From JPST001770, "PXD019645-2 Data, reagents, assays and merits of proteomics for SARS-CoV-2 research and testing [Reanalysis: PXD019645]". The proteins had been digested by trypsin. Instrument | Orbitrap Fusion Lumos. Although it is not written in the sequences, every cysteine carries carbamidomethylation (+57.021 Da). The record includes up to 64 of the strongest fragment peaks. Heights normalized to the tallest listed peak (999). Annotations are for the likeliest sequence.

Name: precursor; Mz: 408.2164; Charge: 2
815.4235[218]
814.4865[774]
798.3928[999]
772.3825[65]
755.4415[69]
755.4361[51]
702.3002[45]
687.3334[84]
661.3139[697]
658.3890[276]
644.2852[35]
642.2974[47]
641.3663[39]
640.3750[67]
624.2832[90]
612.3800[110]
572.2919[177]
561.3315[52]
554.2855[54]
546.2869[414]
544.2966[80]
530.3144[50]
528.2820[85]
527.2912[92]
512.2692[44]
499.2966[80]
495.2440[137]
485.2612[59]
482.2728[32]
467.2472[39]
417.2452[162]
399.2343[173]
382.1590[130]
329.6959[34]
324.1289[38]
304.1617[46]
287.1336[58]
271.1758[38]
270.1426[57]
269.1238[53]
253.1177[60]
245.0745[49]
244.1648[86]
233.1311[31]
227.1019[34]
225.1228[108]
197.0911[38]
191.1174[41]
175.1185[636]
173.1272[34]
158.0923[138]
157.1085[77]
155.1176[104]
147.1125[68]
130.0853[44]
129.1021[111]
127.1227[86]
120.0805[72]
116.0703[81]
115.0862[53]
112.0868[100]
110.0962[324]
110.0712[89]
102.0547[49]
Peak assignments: 102.0547 (imm(E)) | 112.0868 (imm(R-NH3)) | 157.1085 (y1-H2O) | 158.0923 (y1-NH3) | 175.1185 (y1) | 270.1426 (b3) | 287.1336 (y2-NH3) | 304.1617 (y2) | 399.2343 (y3-H2O) | 417.2452 (y3) | 512.2692 (b5) | 528.2820 (y4-H2O) | 546.2869 (y4) | 815.4235 (p)
Best match: ATPELER (85%); or another sequence or form (15%)
Mass error: -0.3 ppm; Explained intensity: 27%; Backbone bonds with an ion: 4 of 6; Observed mass: 814.418 Da; Order not fixed by the main ion series: A1-P3
Probable second peptide in the scan: RPSSVLR (2+), giving 527.2912 (b5) | 561.3315 (y5) | 640.3750 (b6) | 658.3890 (y6)